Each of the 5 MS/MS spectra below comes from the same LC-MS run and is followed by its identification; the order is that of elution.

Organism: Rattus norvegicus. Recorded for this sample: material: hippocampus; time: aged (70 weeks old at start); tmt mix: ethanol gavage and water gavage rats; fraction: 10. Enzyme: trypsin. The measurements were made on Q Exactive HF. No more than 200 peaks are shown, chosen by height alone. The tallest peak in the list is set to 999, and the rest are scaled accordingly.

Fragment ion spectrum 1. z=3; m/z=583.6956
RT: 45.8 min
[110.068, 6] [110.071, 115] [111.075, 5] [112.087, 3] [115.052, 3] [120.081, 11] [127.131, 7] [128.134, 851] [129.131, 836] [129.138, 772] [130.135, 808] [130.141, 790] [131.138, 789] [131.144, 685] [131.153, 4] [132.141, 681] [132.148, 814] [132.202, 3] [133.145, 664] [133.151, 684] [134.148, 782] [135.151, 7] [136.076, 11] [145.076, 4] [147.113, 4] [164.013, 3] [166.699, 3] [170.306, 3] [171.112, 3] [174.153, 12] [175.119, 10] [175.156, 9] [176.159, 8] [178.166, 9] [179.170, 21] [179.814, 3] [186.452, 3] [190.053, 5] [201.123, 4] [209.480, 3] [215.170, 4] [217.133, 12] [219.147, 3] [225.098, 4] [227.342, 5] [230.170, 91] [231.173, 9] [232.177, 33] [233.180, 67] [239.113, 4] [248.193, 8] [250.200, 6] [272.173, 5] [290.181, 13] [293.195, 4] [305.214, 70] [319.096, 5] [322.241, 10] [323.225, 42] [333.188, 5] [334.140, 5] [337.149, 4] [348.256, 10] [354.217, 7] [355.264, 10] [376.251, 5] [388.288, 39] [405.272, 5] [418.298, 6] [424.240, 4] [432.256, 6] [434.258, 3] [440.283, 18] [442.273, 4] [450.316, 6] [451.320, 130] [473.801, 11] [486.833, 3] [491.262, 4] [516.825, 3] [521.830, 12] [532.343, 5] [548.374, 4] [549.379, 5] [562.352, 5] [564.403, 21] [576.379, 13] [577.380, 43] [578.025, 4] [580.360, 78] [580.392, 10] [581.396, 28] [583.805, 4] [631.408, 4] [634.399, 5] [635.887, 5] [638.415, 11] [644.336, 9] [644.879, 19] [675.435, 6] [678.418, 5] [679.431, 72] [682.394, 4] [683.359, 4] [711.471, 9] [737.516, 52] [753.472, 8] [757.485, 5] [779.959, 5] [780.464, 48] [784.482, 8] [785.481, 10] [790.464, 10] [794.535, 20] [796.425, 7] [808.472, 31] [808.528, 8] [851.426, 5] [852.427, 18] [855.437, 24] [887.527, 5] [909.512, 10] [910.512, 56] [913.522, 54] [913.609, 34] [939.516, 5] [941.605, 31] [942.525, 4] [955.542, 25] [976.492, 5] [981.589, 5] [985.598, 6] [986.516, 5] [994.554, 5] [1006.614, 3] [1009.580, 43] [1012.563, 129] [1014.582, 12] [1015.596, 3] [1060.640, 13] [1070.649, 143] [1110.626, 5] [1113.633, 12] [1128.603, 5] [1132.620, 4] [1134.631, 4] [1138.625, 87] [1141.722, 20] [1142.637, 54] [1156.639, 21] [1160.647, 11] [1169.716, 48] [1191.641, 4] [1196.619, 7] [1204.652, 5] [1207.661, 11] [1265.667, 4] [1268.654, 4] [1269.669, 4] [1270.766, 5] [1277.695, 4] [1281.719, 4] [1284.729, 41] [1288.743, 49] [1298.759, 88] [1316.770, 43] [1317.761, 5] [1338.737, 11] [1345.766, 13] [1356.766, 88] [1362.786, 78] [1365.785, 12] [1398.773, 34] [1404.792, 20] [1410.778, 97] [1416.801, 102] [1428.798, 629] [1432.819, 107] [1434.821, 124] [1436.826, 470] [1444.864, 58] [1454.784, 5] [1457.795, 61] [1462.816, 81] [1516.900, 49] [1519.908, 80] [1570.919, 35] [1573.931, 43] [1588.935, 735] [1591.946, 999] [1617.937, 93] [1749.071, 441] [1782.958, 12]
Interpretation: [+304.2071]-K[+304.2071]GFEVEK[+304.2071]
Match confidence: very likely
Calculated monoisotopic mass: 1748.0654 Da
Annotated peaks: 451.320 [y1], 580.360 [y2], 679.431 [y3], 808.472 [y4], 955.542 [y5], 1012.563 [y6], 737.516 [b1], 794.535 [b2], 941.605 [b3], 1070.649 [b4], 1169.716 [b5], 1298.759 [b6], 562.352 [y2-18], 790.464 [y4-18], 994.554 [y6-18], 913.609 [a3], 1141.722 [a5], 1270.766 [a6], 578.025 [precursor-17^3], 1749.071 [precursor], 120.081 [immonium F], 305.214 [tag ion], 127.131 [tag reporter], 128.134 [tag reporter], 129.131 [tag reporter], 129.138 [tag reporter], 130.135 [tag reporter], 130.141 [tag reporter], 131.138 [tag reporter], 131.144 [tag reporter], 132.141 [tag reporter], 132.148 [tag reporter], 133.145 [tag reporter], 133.151 [tag reporter], 134.148 [tag reporter], 135.151 [tag reporter]

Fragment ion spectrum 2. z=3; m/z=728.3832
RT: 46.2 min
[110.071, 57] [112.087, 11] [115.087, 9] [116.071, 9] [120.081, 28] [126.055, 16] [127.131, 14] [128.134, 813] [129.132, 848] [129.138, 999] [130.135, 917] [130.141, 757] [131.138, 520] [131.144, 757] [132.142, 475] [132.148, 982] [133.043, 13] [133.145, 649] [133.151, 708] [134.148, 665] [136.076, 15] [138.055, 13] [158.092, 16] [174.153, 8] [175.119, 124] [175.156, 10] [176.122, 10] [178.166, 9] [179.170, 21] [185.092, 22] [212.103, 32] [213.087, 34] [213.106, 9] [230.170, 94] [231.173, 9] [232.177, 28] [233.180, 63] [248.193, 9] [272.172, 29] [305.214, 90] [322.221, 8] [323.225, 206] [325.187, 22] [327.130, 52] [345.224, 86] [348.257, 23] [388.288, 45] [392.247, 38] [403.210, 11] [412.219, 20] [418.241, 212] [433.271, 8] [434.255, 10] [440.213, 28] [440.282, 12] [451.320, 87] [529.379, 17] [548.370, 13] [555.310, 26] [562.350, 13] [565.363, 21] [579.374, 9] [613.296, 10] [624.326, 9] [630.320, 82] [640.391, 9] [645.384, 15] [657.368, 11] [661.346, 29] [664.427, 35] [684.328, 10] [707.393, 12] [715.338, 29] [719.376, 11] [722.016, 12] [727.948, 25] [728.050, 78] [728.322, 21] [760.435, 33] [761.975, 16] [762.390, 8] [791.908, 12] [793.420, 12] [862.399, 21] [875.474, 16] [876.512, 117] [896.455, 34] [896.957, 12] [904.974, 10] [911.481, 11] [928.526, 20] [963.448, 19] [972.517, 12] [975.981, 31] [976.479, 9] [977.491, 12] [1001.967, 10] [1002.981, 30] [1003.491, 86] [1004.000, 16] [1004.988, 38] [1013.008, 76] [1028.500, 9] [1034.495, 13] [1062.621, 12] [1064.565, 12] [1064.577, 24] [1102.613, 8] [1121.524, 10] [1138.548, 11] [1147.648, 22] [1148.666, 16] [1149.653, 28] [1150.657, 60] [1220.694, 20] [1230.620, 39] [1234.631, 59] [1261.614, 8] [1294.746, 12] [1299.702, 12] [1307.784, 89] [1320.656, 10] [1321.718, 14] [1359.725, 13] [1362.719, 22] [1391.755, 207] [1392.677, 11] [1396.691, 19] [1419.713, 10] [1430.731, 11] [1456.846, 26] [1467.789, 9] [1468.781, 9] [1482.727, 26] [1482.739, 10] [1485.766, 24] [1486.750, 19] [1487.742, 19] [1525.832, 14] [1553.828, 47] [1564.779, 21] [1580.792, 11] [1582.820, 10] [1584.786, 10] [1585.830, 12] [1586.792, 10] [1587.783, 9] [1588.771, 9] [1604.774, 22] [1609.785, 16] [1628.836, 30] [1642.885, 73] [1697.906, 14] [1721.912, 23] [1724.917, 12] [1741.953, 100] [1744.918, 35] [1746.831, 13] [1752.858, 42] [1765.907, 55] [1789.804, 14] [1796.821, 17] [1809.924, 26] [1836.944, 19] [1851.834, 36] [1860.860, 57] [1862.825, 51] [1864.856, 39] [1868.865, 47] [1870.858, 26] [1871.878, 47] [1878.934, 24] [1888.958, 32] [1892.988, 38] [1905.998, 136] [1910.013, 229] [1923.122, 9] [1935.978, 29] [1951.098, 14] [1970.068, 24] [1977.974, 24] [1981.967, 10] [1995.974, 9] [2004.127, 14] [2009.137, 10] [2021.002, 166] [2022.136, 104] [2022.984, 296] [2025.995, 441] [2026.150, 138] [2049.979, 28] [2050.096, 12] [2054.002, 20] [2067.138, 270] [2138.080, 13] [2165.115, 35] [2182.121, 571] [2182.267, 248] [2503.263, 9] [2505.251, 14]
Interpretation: [+304.2071]-SYC[+57.0215]FTASK[+304.2071]PDGSVR
Match confidence: very likely
Calculated monoisotopic mass: 2182.1338 Da
Annotated peaks: 175.119 [y1], 418.241 [y4], 630.320 [y6], 1062.621 [y7], 1149.653 [y8], 1220.694 [y9], 1628.836 [y12], 896.455 [y13^2], 392.247 [b1], 555.310 [b2], 715.338 [b3], 963.448 [b5], 1034.495 [b6], 1121.524 [b7], 1553.828 [b8], 1765.907 [b10], 158.092 [y1-17], 613.296 [y6-17], 1525.832 [a8], 112.087 [immonium R-17], 120.081 [immonium F], 133.043 [immonium C(cam)], 136.076 [immonium Y], 305.214 [tag ion], 127.131 [tag reporter], 128.134 [tag reporter], 129.132 [tag reporter], 129.138 [tag reporter], 130.135 [tag reporter], 130.141 [tag reporter], 131.138 [tag reporter], 131.144 [tag reporter], 132.142 [tag reporter], 132.148 [tag reporter], 133.145 [tag reporter], 133.151 [tag reporter], 134.148 [tag reporter], 176.122 [y1 iso1], 896.957 [y13^2 iso1]

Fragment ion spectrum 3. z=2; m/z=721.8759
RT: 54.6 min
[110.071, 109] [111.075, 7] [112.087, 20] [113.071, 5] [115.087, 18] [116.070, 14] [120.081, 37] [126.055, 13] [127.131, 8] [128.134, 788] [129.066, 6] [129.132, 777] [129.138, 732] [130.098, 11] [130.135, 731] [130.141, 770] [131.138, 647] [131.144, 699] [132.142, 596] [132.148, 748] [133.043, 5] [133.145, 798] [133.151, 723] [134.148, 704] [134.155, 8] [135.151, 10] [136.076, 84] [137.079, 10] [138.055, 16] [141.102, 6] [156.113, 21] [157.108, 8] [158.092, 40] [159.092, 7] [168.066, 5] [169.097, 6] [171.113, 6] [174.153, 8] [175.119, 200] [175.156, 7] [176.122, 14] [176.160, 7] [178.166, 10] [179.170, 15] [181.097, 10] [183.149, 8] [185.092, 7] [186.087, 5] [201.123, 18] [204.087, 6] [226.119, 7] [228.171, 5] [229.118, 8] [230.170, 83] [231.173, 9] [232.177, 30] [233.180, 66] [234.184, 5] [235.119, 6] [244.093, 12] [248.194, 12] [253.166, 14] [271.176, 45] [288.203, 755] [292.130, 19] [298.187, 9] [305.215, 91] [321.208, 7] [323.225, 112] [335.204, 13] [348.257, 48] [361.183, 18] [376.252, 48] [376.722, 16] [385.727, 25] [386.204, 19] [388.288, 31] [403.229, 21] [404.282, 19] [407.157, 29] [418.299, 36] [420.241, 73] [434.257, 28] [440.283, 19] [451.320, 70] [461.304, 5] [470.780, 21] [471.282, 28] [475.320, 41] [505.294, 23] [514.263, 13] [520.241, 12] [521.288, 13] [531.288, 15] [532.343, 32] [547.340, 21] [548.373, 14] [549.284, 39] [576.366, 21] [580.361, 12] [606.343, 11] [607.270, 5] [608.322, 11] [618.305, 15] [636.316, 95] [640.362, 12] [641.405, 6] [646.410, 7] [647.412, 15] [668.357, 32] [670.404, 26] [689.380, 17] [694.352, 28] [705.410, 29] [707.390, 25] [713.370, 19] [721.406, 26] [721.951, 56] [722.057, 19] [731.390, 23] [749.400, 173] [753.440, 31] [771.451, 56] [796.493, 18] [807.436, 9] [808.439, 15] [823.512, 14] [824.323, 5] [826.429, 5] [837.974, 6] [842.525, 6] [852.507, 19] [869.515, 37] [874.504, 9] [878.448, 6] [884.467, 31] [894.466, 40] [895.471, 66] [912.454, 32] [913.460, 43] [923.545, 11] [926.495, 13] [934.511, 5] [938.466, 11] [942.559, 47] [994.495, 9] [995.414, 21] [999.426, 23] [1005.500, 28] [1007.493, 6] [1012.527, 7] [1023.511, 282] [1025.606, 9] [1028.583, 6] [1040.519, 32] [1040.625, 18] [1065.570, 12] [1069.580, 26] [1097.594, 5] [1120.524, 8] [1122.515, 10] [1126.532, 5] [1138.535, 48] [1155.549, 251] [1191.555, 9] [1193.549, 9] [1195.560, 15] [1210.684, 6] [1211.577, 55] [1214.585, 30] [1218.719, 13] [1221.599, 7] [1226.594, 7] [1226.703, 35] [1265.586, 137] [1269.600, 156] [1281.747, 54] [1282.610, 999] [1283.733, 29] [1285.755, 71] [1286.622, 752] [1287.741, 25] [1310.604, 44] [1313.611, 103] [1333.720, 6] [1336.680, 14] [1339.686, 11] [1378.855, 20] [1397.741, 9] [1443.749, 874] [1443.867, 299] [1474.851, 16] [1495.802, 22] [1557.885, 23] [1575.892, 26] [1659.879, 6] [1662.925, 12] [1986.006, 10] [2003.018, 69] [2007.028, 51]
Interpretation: [+304.2071]-DESLYQDLR
Match confidence: near certain
Calculated monoisotopic mass: 1441.7374 Da
Annotated peaks: 175.119 [y1], 288.203 [y2], 403.229 [y3], 531.288 [y4], 694.352 [y5], 807.436 [y6], 894.466 [y7], 1023.511 [y8], 420.241 [b1], 549.284 [b2], 636.316 [b3], 749.400 [b4], 1040.519 [b6], 1155.549 [b7], 157.108 [y1-18], 158.092 [y1-17], 271.176 [y2-17], 386.204 [y3-17], 514.263 [y4-17], 1005.500 [y8-18], 618.305 [b3-18], 731.390 [b4-18], 521.288 [a2], 608.322 [a3], 721.406 [a4], 1012.527 [a6], 407.157 [internal-YQD], 520.241 [internal-LYQD], 112.087 [immonium R-17], 136.076 [immonium Y], 305.215 [tag ion], 127.131 [tag reporter], 128.134 [tag reporter], 129.132 [tag reporter], 129.138 [tag reporter], 130.135 [tag reporter], 130.141 [tag reporter], 131.138 [tag reporter], 131.144 [tag reporter], 132.142 [tag reporter], 132.148 [tag reporter], 133.145 [tag reporter], 133.151 [tag reporter], 134.148 [tag reporter], 134.155 [tag reporter], 135.151 [tag reporter], 137.079 [immonium Y iso1], 176.122 [y1 iso1]

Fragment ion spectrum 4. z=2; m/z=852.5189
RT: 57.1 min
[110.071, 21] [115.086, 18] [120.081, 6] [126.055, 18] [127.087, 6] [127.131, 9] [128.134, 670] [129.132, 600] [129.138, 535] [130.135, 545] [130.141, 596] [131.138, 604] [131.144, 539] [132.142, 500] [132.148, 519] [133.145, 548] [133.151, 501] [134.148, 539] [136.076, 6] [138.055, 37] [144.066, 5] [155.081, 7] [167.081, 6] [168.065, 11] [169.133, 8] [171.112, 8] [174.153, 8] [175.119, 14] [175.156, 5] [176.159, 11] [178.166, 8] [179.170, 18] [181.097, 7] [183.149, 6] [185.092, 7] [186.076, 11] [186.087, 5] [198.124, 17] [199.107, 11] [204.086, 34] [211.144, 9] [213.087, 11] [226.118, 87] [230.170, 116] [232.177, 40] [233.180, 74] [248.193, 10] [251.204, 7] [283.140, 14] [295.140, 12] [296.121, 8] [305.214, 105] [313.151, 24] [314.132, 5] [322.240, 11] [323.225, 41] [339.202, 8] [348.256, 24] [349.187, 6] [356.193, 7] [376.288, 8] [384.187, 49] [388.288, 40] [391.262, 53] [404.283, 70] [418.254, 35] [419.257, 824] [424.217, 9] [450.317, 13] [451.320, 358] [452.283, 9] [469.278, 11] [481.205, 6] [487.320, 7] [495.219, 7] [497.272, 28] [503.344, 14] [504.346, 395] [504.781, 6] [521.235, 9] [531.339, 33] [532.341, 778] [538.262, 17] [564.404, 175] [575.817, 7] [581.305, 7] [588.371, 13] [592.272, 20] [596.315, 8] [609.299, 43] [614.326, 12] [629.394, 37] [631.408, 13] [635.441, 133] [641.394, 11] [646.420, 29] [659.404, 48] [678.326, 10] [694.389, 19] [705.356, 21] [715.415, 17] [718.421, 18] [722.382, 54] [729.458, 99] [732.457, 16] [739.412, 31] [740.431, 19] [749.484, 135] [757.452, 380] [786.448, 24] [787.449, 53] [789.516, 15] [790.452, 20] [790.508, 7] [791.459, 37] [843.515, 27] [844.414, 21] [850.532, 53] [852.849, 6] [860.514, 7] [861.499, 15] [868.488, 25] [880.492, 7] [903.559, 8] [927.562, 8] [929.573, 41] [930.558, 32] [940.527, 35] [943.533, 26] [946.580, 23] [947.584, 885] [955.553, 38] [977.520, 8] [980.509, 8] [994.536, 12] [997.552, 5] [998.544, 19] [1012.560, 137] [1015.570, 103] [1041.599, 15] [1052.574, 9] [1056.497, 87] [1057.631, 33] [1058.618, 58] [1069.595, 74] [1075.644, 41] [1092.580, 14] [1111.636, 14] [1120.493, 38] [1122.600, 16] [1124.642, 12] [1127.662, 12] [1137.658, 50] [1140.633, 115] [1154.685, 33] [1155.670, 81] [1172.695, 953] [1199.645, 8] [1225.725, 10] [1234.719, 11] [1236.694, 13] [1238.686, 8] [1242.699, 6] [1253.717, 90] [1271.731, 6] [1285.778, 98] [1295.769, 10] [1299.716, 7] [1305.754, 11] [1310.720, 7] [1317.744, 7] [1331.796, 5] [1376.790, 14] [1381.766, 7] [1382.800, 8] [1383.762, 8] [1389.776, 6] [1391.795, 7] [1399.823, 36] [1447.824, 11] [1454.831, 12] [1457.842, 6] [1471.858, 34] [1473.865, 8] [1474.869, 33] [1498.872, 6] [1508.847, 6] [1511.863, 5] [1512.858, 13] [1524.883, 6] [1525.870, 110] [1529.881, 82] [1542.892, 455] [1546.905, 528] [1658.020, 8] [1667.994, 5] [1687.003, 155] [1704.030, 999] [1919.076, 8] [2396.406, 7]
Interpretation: [+304.2071]-NIPQPTNALK[+304.2071]
Match confidence: near certain
Calculated monoisotopic mass: 1703.0227 Da
Annotated peaks: 451.320 [y1], 564.404 [y2], 635.441 [y3], 749.484 [y4], 850.532 [y5], 947.584 [y6], 1075.644 [y7], 1172.695 [y8], 1285.778 [y9], 419.257 [b1], 532.341 [b2], 629.394 [b3], 757.452 [b4], 955.553 [b6], 1069.595 [b7], 1140.633 [b8], 1253.717 [b9], 732.457 [y4-17], 929.573 [y6-18], 930.558 [y6-17], 1057.631 [y7-18], 1058.618 [y7-17], 1154.685 [y8-18], 1155.670 [y8-17], 740.431 [b4-17], 1052.574 [b7-17], 1236.694 [b9-17], 391.262 [a1], 504.346 [a2], 729.458 [a4], 927.562 [a6], 1041.599 [a7], 1225.725 [a9], 843.515 [precursor-18^2], 1704.030 [precursor], 171.112 [internal-PT-28], 181.097 [internal-PT-18], 183.149 [internal-IP-28], 186.087 [internal-NA], 198.124 [internal-PQ-28], 199.107 [internal-PT], 211.144 [internal-IP], 226.118 [internal-PQ], 295.140 [internal-PTN-18], 313.151 [internal-PTN], 339.202 [internal-IPQ], 384.187 [internal-PTNA], 424.217 [internal-PQPT], 497.272 [internal-PTNAL], 538.262 [internal-PQPTN], 609.299 [internal-PQPTNA], 305.214 [tag ion], 127.131 [tag reporter], 128.134 [tag reporter], 129.132 [tag reporter], 129.138 [tag reporter], 130.135 [tag reporter], 130.141 [tag reporter], 131.138 [tag reporter], 131.144 [tag reporter], 132.142 [tag reporter], 132.148 [tag reporter], 133.145 [tag reporter], 133.151 [tag reporter], 134.148 [tag reporter]

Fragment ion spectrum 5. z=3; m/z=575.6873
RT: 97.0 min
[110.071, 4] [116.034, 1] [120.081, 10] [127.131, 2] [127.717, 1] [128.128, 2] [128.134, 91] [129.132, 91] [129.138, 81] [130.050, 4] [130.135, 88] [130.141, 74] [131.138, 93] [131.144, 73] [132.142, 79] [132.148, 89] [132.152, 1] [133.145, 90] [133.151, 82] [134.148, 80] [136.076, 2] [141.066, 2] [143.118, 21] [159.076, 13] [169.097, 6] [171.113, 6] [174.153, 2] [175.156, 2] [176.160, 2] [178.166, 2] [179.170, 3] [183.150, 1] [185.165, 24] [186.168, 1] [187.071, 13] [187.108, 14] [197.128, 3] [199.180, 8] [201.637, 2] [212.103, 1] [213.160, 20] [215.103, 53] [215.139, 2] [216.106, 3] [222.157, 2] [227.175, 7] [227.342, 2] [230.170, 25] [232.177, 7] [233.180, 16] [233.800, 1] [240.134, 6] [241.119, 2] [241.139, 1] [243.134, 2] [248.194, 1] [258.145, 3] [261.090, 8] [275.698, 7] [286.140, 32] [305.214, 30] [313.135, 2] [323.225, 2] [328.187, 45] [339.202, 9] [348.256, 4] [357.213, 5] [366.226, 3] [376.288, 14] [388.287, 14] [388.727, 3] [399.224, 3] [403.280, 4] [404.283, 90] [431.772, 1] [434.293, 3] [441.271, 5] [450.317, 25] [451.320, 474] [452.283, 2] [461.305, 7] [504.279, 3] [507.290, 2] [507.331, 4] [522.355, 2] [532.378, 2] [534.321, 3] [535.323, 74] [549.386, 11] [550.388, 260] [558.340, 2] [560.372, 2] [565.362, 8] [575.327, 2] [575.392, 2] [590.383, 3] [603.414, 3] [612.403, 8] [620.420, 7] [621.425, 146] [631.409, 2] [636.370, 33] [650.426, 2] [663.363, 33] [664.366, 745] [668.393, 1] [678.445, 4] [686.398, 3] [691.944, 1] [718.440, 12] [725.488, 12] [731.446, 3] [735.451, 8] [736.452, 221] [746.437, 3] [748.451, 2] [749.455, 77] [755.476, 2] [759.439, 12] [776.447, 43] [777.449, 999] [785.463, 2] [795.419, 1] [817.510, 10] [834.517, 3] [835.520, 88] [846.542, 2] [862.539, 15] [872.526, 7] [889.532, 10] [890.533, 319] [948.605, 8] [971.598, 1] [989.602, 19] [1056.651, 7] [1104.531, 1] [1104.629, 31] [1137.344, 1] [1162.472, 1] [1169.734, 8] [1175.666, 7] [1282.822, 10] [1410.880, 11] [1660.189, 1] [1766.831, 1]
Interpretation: [+304.2071]-VMEIIVDAVK[+304.2071]
Match confidence: near certain
Calculated monoisotopic mass: 1724.0403 Da
Annotated peaks: 451.320 [y1], 550.388 [y2], 275.698 [y2^2], 621.425 [y3], 736.452 [y4], 835.520 [y5], 948.605 [y6], 404.283 [b1], 535.323 [b2], 664.366 [b3], 777.449 [b4], 890.533 [b5], 989.602 [b6], 1104.629 [b7], 1175.666 [b8], 434.293 [y1-17], 532.378 [y2-18], 603.414 [y3-18], 718.440 [y4-18], 817.510 [y5-18], 759.439 [b4-18], 872.526 [b5-18], 971.598 [b6-18], 376.288 [a1], 507.331 [a2], 636.370 [a3], 749.455 [a4], 862.539 [a5], 143.118 [internal-AV-28], 159.076 [internal-DA-28], 171.113 [internal-AV], 185.165 [internal-IV-28], 187.071 [internal-DA], 187.108 [internal-VD-28], 199.180 [internal-II-28], 213.160 [internal-IV], 215.103 [internal-VD], 215.139 [internal-EI-28], 227.175 [internal-II], 243.134 [internal-EI], 261.090 [internal-ME], 286.140 [internal-VDA], 328.187 [internal-IVD], 399.224 [internal-IVDA], 441.271 [internal-IIVD], 305.214 [tag ion], 127.131 [tag reporter], 128.128 [tag reporter], 128.134 [tag reporter], 129.132 [tag reporter], 129.138 [tag reporter], 130.135 [tag reporter], 130.141 [tag reporter], 131.138 [tag reporter], 131.144 [tag reporter], 132.142 [tag reporter], 132.148 [tag reporter], 132.152 [tag reporter], 133.145 [tag reporter], 133.151 [tag reporter], 134.148 [tag reporter], 186.168 [internal-IV-28 iso1], 216.106 [internal-VD iso1]